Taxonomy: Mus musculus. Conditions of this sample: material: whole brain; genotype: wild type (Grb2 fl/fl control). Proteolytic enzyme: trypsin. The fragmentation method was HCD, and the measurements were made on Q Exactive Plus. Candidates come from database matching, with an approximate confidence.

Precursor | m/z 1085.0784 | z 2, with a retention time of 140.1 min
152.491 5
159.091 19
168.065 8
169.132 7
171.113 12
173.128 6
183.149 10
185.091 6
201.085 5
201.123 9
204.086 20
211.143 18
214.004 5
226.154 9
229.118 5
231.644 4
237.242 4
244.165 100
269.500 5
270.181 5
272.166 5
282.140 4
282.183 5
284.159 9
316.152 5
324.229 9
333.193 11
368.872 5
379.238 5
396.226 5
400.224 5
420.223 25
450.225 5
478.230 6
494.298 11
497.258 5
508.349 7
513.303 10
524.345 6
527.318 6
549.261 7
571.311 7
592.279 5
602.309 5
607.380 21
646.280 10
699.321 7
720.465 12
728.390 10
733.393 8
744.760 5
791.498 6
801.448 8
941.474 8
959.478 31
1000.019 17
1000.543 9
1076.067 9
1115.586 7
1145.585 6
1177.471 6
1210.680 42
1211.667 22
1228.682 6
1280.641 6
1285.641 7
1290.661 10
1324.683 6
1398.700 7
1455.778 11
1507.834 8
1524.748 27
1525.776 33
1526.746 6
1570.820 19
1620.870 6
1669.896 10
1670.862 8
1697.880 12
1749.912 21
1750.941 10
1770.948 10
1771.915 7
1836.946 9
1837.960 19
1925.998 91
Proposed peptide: AVVETVDNLLRPEALESWK
P(correct): 0.99
Precursor mass error: -2.5 ppm | Share of listed intensity explained: 33% | Protein match: Adhesion G protein-coupled receptor L1 (Adgrl1, Q80TR1) | Protein's organism: Mus musculus | Order taken from the database: A1-V2, N8-L9, P12-E13, W18-K19
Explained peaks: W immonium 159.091, b2 171.113, b3 270.181, int. TVD 316.152, y2 333.193, y3 420.223, y4 549.261, y12^2+ 728.390, y6 733.393, y8-H2O 941.474, y8 959.478, y17^2+ 1000.019, precursor-H2O^2+ 1076.067, y9 1115.586, b11 1210.680, y10 1228.682, y12 1455.778, b14 1507.834, y13 1570.820, b15 1620.870, y14 1669.896, b16 1749.912, y15 1770.948, b17 1836.946, b17 iso1 1837.960